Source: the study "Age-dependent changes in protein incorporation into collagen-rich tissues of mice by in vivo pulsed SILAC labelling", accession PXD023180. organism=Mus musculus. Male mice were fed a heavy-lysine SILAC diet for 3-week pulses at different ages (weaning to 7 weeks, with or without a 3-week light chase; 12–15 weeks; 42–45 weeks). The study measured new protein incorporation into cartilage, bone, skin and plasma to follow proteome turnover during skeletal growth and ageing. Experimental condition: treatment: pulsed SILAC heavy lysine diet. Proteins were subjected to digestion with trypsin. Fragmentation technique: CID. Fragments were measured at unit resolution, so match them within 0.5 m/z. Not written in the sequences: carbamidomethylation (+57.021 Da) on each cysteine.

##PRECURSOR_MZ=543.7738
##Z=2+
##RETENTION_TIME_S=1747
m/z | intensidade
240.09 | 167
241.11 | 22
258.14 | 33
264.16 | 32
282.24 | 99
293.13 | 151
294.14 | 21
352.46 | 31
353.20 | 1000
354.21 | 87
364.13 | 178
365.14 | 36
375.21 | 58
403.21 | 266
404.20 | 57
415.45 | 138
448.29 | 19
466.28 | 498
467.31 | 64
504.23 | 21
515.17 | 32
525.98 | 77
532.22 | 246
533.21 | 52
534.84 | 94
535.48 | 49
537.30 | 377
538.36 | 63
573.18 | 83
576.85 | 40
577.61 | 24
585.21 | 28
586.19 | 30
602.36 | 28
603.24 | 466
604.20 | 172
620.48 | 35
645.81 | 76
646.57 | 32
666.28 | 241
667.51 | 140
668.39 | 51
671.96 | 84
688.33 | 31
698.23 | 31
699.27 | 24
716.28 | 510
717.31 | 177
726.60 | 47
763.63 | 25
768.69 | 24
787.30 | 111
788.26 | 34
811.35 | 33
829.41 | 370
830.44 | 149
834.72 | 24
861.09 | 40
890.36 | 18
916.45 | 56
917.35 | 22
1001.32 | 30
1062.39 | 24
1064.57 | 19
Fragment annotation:
mz,ion
282.24,y2 +EK(+6)
353.20,y3 +A
466.28,y4 +I
537.30,y5 +A
666.28,y6 +E
829.41,y7 +Y
415.45,y7(2+)
258.14,b2 +EQ
264.16,y2-H2O
448.29,y4-H2O
811.35,y7-H2O
240.09,b2-H2O
403.21,b3-H2O
532.22,b4-H2O
603.24,b5-H2O
716.28,b6-H2O
787.30,b7-H2O
916.45,b8-H2O
534.84,parent-H2O(2+)
354.21,y3 isotope
467.31,y4 isotope
538.36,y5 isotope
830.44,y7 isotope
Candidate: EQYEAIAEK(+6)
ID confidence: likely, 70%
Other contenders: EQYEALAEK(+6) (long shot, 25%)
Leucine and isoleucine cannot be told apart here.
Neutral mass: 1085.533 Da